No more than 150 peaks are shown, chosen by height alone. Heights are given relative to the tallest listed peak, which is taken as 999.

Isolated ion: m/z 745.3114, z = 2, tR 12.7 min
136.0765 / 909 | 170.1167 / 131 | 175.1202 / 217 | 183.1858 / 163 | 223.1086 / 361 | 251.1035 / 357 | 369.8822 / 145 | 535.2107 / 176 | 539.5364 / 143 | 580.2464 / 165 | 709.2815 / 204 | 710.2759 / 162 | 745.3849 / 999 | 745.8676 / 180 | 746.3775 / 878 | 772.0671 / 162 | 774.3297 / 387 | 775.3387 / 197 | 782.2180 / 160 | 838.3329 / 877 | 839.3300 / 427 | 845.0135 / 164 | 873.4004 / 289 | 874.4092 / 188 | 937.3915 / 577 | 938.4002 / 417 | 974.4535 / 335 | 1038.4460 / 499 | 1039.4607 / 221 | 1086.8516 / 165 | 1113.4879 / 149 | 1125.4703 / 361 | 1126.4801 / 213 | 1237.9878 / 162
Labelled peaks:
- y1 +R, 175.1202
- y4 +M[+15.9949]EE, 580.2464
- y5 +E, 709.2815
- y6 +E, 838.3329
- y7 +V, 937.3915
- y8 +T, 1038.4460
- y9 +S, 1125.4703
- b2 +YS, 251.1035
- y6-CH4SO, 774.3297
- y7-CH4SO, 873.4004
- b5-H2O, 535.2107
- a2, 223.1086
- imm. Y, 136.0765
- y6-CH4SO iso1, 775.3387
- y6 iso1, 839.3300
- y7-CH4SO iso1, 874.4092
- y7 iso1, 938.4002
- y9 iso1, 1126.4801
Match: YSNSTVEEM[+15.9949]EER
Confidence: 0.99
Modified residues: oxidation on M9; Chemical formula: C59H92N16O27S; Mass error: +2.9 ppm; Explained intensity: 61%; Backbone bonds with an ion: 8 of 11; From protein: Trigger factor (tig, A0A1M6IYP4); Order taken from the database: Y1-S2, M9-E11

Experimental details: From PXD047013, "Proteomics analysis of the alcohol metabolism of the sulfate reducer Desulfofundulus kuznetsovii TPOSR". Sample organism: Desulfofundulus sp. TPOSR. Conditions of this sample: strain: TPOSR (DSM 110707); genome: GCF_011393055.1; material: cells; treatment: lactate (20 mM) as electron donor; time: mid-exponential phase. Enzyme: trypsin. Which instrument and fragmentation? Orbitrap Exploris 480 and HCD.